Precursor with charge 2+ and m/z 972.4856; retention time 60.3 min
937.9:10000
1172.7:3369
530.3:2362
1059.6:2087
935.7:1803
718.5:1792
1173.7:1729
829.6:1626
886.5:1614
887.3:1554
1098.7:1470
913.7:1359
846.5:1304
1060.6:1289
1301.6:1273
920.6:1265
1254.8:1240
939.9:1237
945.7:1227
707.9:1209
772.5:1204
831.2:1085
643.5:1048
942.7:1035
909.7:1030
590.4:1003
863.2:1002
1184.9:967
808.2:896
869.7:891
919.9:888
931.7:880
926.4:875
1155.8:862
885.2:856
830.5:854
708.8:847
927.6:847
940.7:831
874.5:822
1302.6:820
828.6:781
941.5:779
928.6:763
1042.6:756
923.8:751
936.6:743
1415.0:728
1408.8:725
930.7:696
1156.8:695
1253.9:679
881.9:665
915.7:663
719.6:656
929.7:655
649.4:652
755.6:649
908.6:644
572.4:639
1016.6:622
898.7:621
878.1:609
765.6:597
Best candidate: (+57.02)-DIEDLELNVQKAEQDK (moderate); or D(+57.02)IEDLELNVQKAEQDK (very low)
Localization is not certain.
Annotated peaks, assuming the first:
530.3,b4
572.4,y5-18
590.4,y5
643.5,b5
707.9,y12(2+)
718.5,y6
719.6,y6 iso1
765.6,y13(2+)
772.5,b6
828.6,y7-18
846.5,y7
886.5,y15(2+)
945.7,y8
1042.6,y9-17
1059.6,y9
1060.6,y9 iso1
1098.7,b9
1172.7,y10
1173.7,y10 iso1
1301.6,y11
1302.6,y11 iso1
1408.8,b12-17
1415.0,y12

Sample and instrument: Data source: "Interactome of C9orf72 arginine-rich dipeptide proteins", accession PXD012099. Sample: Drosophila melanogaster. Proteolysis: trypsin. Spectra were recorded on LTQ Orbitrap Velos using CID fragmentation. Expect fragment mass errors of up to 0.5 m/z.